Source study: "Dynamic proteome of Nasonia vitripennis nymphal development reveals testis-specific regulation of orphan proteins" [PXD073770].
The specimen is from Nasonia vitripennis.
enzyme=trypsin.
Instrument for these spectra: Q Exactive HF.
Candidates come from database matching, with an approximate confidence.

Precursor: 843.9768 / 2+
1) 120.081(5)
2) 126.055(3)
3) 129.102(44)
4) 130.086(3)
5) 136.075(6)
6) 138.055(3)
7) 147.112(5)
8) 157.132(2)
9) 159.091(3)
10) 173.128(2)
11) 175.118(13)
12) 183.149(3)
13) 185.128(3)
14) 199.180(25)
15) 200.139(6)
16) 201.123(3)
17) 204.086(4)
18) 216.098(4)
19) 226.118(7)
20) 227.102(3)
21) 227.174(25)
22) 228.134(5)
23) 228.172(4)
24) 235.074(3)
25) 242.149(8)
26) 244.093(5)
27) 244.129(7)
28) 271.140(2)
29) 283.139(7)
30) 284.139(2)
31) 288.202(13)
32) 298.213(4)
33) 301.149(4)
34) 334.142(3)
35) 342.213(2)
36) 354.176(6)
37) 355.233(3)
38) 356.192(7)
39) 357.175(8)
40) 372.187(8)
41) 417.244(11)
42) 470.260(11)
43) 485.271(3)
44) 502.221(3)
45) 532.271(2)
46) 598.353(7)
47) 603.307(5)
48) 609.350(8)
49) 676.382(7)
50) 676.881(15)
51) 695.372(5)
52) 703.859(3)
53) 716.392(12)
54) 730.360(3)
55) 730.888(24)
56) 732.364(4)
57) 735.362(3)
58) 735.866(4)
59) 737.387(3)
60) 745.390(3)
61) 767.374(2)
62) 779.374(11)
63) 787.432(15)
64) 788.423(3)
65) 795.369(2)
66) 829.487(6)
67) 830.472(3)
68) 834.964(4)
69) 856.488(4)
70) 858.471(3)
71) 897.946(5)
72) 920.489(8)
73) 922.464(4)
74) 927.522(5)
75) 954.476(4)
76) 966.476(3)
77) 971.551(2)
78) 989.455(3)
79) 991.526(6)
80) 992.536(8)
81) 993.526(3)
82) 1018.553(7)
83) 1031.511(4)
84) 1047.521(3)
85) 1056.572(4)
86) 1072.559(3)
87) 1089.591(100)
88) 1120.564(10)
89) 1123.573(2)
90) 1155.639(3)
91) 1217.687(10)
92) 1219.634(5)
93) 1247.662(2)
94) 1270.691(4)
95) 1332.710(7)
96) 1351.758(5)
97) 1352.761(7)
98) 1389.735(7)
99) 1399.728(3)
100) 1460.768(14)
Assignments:
- y1, 175.118
- y2, 288.202
- y3, 417.244
- y4, 532.271
- y5, 603.307
- y6, 716.392
- y8, 992.536
- y9, 1089.591
- y10, 1217.687
- y10++, 609.350
- y11, 1332.710
- y12, 1389.735
- y12++, 695.372
- y13, 1460.768
- y13++, 730.888
- y14++, 787.432
- b2, 227.174
- b3, 298.213
- b4, 355.233
- b5, 470.260
- b6, 598.353
- b8, 858.471
- b9, 971.551
- b12, 1270.691
- y9-NH3, 1072.559
- a2, 199.180
- a8, 830.472
- p-H2O++, 834.964
- internal LA-CO, 157.132
- internal LA, 185.128
- internal LAG, 242.149
- internal AGD, 244.093
- internal DK, 244.129
- internal GDK, 301.149
- internal LAGD, 357.175
- internal AGDK, 372.187
- immonium Y, 136.075
Best match: ILAGDKPYILADELR - 99%
Chemical formula: C77H127N19O23
Calculated mass: 1685.9352 Da
Mass error: +2.3 ppm
Backbone bonds with an ion: 14 of 14